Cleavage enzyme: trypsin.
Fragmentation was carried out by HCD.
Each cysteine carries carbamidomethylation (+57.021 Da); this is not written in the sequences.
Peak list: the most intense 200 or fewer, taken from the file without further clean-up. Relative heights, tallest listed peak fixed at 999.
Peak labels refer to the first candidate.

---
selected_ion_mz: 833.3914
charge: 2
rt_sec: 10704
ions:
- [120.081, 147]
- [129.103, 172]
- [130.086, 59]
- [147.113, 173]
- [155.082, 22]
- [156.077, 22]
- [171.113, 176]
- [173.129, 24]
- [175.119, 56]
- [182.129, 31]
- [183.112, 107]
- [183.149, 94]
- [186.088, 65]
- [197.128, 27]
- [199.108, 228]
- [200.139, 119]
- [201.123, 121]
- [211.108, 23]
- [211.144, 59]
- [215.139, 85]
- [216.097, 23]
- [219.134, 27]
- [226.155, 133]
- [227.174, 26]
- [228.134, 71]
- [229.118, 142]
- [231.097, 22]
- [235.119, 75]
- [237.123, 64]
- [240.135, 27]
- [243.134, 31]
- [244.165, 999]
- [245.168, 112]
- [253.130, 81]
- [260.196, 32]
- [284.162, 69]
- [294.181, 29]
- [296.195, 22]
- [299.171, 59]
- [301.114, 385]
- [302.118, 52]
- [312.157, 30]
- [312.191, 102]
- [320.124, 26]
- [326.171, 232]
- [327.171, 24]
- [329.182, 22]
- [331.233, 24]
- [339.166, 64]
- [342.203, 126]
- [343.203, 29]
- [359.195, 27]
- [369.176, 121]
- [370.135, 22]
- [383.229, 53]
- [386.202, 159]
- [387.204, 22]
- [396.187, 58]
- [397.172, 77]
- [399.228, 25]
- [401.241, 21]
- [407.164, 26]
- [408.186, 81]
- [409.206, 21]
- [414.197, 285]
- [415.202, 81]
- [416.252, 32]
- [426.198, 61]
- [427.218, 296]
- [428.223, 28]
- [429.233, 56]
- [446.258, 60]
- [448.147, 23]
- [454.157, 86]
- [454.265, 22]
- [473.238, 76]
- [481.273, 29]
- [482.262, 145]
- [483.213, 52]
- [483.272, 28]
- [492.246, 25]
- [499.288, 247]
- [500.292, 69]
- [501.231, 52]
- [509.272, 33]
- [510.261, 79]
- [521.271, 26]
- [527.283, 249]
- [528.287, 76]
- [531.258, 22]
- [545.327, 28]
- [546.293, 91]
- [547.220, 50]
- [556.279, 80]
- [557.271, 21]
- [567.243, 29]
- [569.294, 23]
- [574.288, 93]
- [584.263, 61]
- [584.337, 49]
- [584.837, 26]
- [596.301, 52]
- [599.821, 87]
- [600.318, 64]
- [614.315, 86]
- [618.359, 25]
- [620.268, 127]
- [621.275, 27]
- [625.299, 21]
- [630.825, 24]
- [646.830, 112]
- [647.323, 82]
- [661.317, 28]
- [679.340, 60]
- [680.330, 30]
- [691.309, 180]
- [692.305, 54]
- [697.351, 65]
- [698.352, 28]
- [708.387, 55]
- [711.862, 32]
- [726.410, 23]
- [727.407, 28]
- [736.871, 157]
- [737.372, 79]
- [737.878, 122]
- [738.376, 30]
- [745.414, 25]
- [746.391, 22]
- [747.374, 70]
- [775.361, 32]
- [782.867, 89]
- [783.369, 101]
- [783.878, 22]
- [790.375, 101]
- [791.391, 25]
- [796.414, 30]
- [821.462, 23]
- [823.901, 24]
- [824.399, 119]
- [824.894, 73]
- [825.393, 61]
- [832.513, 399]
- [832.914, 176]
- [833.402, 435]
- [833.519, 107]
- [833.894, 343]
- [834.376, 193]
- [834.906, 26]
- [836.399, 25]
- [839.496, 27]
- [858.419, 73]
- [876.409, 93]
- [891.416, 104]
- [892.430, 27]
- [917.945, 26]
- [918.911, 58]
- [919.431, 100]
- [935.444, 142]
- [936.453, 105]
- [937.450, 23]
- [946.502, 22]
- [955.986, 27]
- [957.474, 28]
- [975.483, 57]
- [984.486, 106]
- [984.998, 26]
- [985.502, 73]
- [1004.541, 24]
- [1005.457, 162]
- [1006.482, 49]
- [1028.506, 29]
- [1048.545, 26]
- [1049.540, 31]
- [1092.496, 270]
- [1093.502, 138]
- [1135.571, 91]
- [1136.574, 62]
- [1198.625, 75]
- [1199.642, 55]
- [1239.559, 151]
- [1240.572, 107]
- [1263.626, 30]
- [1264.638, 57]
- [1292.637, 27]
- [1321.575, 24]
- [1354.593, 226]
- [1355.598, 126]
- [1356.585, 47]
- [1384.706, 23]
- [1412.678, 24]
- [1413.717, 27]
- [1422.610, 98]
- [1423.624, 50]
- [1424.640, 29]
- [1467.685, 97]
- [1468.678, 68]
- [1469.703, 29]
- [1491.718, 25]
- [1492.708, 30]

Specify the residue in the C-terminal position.
Residue: lysine (K).

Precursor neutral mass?
1664.768 Da, where the mass equals 2 times (m/z − 1.00728).

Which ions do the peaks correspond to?
147.113 (y(1)); 244.165 (y(2)); 359.195 (y(3)); 620.268 (y(5)); 691.309 (y(6)); 790.375 (y(7)); 891.416 (y(8)); 1005.457 (y(9)); 1092.496 (y(10)); 1239.559 (y(11)); 1354.593 (y(12)); 1467.685 (y(13)); 782.867 (y(14)²⁺); 199.108 (b(2)); 312.191 (b(3)); 427.218 (b(4)); 574.288 (b(5)); 661.317 (b(6)); 775.361 (b(7)); 876.409 (b(8)); 975.483 (b(9)); 1422.610 (b(13)); 129.103 (y(1)-H2O); 130.086 (y(1)-NH3); 226.155 (y(2)-H2O); 294.181 (b(3)-H2O); 409.206 (b(4)-H2O); 556.279 (b(5)-H2O); 957.474 (b(9)-H2O); 1028.506 (b(10)-H2O); 171.113 (a(2)); 546.293 (a(5)); 326.171 (internal-PLD); 386.202 (internal-NTVA); 448.147 (internal-ACTD); 473.238 (internal-PLDF); 120.081 (immonium F); 245.168 (y(2) iso1); 327.171 (internal-PLD iso1); 387.204 (internal-NTVA iso1); 428.223 (b(4) iso1); 621.275 (y(5) iso1); 783.369 (y(14)²⁺ iso1); 783.878 (y(14)²⁺ iso2); 1093.502 (y(10) iso1); 1240.572 (y(11) iso1); 1355.598 (y(12) iso1); 1423.624 (b(13) iso1); 1468.678 (y(13) iso1)

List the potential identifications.
- TPLDFSNTVACTDPK | 0.99

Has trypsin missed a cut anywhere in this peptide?
No.

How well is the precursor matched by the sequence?
We calculate m/z 833.3931, so the error is -2.0 ppm.